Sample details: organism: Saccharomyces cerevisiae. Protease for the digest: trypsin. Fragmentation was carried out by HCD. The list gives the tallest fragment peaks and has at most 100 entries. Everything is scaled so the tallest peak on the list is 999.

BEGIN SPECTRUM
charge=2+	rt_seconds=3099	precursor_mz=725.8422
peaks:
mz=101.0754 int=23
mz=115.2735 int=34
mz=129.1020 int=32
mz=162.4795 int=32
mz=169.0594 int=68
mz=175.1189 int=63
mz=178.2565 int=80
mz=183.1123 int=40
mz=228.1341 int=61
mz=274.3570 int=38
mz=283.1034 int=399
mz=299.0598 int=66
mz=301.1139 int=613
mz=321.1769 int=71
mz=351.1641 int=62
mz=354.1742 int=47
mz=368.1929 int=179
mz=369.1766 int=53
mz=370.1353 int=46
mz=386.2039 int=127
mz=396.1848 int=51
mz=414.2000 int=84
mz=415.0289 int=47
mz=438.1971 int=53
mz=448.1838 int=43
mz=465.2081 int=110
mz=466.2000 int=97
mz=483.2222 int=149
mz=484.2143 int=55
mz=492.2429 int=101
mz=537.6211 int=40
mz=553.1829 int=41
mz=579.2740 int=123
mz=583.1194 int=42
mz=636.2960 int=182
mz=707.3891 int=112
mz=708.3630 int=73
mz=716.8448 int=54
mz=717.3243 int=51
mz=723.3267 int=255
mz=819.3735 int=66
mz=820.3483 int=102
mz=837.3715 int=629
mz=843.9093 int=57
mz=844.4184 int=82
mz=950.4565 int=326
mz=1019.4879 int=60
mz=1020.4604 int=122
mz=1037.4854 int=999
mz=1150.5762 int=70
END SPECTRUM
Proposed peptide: EGNISINSGSGNSSK
Probability: 0.99
Competing matches: none
Calculated mass: 1449.6696 Da; Precursor error: +0.2 ppm; Intensity explained: 74%; Bonds covered: 9 of 14; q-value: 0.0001
Peaks accounted for: 129.1020 y1-H2O, 169.0594 b2-H2O, 228.1341 internal-NI, 283.1034 b3-H2O, 301.1139 b3, 321.1769 y3, 386.2039 a4, 396.1848 b4-H2O, 414.2000 b4, 483.2222 b5-H2O, 492.2429 y5, 579.2740 y6, 636.2960 y7, 716.8448 precursor-H2O++, 717.3243 precursor-NH3++, 723.3267 y8, 820.3483 y9-NH3, 837.3715 y9, 950.4565 y10, 1019.4879 y11-H2O, 1020.4604 y11-NH3, 1037.4854 y11, 1150.5762 y12